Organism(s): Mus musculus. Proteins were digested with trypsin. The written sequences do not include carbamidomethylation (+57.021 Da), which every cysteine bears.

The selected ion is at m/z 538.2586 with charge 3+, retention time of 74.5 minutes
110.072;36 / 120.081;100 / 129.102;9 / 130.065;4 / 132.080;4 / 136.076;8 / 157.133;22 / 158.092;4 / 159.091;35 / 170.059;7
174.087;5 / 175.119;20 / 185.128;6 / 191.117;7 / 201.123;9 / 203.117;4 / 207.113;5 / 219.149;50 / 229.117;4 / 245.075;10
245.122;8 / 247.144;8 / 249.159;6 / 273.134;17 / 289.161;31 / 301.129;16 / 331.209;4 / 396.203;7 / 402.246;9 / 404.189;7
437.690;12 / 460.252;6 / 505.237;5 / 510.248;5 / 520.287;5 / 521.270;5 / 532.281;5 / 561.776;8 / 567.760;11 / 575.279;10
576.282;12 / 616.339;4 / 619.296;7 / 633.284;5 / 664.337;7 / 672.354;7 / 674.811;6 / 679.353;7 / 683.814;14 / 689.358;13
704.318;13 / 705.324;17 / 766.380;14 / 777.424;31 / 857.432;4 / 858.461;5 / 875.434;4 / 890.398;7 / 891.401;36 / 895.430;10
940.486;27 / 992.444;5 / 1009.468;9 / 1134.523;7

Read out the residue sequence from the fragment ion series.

Precursor neutral mass is 1611.754 Da (m/z 538.2586, charge state 3+).

The y series is read from the C-terminus and starts from water plus a proton (19.018):
y1 175.119: +156.101 = R
y2 289.161: +114.042 = N
y3 404.189: +115.028 = D
y4 532.281: +128.092 = K
y5 679.353: +147.072 = F
y6 766.380: +87.027 = S
y7 895.430: +129.050 = E
y8 1009.468: +114.038 = N
Remaining mass between the last y ion and MH+: 603.29 = residues left unassigned

These singly charged ions give only part of the sequence: [gap 603.29]NESFKDNR.

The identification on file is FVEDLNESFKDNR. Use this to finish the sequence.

- FVEDL: calculated 603.290, observed 603.29
The whole peptide comes to 1611.753 Da, against 1611.754 measured.

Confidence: 99%
Fragment ions:
120.08	immonium F
219.15	a2
289.16	y2
175.12	y1
766.38	y6
683.81	y11²⁺
895.43	y7
1009.47	y8
247.14	b2
561.78	y9²⁺
619.30	y10²⁺
404.19	y3
679.35	y5
674.81	y11-H2O²⁺
532.28	y4
505.24	y8²⁺
992.44	y8-NH3
158.09	y1-NH3